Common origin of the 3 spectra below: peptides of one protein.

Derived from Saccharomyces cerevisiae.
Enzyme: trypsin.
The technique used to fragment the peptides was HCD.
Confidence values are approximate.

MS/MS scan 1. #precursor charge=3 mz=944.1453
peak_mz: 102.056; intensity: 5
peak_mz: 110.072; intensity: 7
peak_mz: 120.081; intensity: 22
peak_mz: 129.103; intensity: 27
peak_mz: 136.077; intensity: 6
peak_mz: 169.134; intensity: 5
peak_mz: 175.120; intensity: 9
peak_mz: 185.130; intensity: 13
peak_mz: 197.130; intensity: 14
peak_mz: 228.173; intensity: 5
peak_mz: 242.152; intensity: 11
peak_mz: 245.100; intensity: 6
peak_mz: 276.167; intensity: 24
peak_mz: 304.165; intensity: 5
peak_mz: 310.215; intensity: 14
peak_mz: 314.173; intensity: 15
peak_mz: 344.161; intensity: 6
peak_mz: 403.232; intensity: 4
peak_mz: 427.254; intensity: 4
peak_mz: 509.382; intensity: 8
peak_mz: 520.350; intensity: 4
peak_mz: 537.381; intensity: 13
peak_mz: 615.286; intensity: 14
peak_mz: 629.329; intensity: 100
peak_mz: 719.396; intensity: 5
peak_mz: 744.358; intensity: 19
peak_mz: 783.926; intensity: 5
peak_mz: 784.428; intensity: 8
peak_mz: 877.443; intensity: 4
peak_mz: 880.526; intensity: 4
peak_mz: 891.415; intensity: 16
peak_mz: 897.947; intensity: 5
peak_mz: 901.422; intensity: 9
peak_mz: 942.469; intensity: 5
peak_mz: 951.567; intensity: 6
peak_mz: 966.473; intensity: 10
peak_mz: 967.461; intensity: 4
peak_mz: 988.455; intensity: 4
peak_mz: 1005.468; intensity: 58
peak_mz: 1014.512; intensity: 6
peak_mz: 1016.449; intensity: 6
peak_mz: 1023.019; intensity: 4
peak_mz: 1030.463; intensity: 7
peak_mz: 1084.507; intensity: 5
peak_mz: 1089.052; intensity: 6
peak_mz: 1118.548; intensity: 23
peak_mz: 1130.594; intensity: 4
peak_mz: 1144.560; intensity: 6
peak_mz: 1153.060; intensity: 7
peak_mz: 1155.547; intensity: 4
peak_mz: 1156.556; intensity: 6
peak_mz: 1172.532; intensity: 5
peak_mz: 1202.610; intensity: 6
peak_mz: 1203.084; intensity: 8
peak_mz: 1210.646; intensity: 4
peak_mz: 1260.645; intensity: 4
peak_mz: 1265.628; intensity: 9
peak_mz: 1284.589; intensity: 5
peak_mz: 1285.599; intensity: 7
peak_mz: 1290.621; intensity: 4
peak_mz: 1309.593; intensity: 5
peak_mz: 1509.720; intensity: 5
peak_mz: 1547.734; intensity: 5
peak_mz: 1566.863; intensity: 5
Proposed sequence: LAEIVEMIHTASLLHDDVIDHSDTR (confidence 99%)
Annotation:
| m/z | ion |
|---|---|
| 102.056 | E immonium |
| 110.072 | H immonium |
| 175.120 | y1 |
| 185.130 | b2 |
| 276.167 | y2 |
| 314.173 | b3 |
| 427.254 | b4 |
| 615.286 | y5 |
| 897.947 | y16++ |
| 942.469 | y8 |
| 966.473 | y17++ |
| 1014.512 | y18-NH3++ |
| 1023.019 | y18++ |
| 1144.560 | y20-NH3++ |
| 1153.060 | y20++ |
| 1172.532 | y10 |
| 1202.610 | y21++ |
| 1309.593 | y11 |
Apparently also in the isolation window: KVPVLPM(ox)VAGGSGLDEFINFDPEVER [z=3] - b2 228.173, y2 304.165, y3 403.232, b5 537.381, y5 629.329, y6 744.358, y8 1005.468, y10 1265.628

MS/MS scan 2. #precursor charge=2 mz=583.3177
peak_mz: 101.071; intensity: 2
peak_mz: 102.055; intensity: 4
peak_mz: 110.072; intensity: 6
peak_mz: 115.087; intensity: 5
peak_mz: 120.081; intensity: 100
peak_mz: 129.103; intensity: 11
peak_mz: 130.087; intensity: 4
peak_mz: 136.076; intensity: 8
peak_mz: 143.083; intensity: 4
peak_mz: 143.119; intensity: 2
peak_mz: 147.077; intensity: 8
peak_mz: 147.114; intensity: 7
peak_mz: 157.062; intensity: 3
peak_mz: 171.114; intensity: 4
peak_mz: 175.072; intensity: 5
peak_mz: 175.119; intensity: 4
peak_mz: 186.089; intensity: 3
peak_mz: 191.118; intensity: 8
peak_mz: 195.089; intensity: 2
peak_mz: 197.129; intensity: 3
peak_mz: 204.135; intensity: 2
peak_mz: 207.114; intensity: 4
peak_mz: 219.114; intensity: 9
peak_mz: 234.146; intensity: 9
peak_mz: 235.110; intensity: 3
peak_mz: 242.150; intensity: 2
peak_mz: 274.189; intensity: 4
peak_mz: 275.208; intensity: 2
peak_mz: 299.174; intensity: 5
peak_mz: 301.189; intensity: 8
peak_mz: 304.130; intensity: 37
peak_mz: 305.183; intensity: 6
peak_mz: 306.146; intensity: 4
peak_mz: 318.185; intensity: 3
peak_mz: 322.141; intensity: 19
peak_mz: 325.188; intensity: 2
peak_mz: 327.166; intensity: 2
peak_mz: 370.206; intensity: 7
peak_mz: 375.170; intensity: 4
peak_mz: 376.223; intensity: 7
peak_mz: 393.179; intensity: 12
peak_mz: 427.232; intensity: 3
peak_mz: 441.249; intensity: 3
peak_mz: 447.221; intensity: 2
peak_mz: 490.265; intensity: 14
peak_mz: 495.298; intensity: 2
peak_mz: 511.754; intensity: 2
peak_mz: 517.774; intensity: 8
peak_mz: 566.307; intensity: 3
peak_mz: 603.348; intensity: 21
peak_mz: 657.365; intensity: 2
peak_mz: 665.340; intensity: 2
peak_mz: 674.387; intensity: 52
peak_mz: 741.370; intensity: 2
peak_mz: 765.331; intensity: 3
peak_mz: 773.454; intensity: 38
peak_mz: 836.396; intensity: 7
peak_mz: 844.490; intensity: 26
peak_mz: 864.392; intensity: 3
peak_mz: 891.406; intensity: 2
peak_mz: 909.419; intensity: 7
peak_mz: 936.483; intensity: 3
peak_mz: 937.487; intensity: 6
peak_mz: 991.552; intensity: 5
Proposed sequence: SSFAVALNAASK (confidence 99%)
Annotation:
| m/z | ion |
|---|---|
| 115.087 | internal AA-CO |
| 120.081 | F immonium |
| 129.103 | y1-H2O |
| 130.087 | y1-NH3 |
| 143.083 | internal AA |
| 143.119 | internal AV-CO |
| 147.077 | a2 |
| 147.114 | y1 |
| 157.062 | b2-H2O |
| 171.114 | internal AV |
| 175.072 | b2 |
| 186.089 | internal NA |
| 191.118 | internal FA-CO |
| 207.114 | internal SF-CO |
| 219.114 | internal FA |
| 234.146 | y2 |
| 235.110 | internal SF |
| 242.150 | internal AVA |
| 299.174 | internal ALN |
| 304.130 | b3-H2O |
| 305.183 | y3 |
| 306.146 | internal SFA |
| 318.185 | internal FAV |
| 322.141 | b3 |
| 375.170 | b4-H2O |
| 376.223 | y4 |
| 393.179 | b4 |
| 490.265 | y5 |
| 603.348 | y6 |
| 657.365 | y7-NH3 |
| 674.387 | y7 |
| 773.454 | y8 |
| 844.490 | y9 |
| 991.552 | y10 |

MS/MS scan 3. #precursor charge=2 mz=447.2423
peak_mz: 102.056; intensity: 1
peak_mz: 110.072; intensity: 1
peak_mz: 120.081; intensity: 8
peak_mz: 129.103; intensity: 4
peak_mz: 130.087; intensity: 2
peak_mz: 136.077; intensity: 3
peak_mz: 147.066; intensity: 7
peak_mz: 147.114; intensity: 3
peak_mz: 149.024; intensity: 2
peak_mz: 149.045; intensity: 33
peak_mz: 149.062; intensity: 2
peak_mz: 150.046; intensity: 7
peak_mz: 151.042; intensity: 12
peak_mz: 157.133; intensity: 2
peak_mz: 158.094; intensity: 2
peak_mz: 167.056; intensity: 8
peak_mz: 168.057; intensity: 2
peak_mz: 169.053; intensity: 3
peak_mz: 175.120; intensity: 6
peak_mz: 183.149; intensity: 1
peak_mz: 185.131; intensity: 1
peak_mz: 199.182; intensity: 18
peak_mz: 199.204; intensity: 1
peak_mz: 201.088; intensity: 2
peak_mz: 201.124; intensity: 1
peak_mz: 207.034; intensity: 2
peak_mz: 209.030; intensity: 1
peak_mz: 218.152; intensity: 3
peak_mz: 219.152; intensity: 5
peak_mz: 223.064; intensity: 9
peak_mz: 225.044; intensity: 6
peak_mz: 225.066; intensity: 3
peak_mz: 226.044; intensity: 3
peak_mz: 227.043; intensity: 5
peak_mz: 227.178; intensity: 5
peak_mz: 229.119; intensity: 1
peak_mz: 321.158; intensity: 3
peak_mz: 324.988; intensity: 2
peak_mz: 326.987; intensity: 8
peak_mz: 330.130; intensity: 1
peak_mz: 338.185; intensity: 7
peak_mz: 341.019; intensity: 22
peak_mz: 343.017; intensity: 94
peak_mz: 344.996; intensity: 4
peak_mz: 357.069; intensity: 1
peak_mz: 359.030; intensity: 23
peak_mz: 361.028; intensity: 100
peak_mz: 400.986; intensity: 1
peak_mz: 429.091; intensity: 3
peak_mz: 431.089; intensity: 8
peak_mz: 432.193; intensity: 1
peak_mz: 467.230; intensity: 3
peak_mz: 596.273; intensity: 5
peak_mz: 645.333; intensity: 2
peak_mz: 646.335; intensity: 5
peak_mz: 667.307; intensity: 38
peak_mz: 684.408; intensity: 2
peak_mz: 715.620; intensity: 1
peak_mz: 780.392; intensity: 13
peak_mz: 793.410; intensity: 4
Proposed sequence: ILAEEYR (confidence 99%)
Annotation:
| m/z | ion |
|---|---|
| 102.056 | E immonium |
| 136.077 | Y immonium |
| 158.094 | y1-NH3 |
| 175.120 | y1 |
| 199.182 | a2 |
| 227.178 | b2 |
| 321.158 | y2-NH3 |
| 338.185 | y2 |
| 467.230 | y3 |
| 596.273 | y4 |
| 667.307 | y5 |
| 780.392 | y6 |

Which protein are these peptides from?
Hexaprenyl pyrophosphate synthase, mitochondrial (COQ1, P18900).

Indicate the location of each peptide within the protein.
SSFAVALNAASK (23-34), LAEIVEMIHTASLLHDDVIDHSDTR (178-202), ILAEEYR (435-441).

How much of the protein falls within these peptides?
The peptides include 44 of the 473 residues of the protein (9%).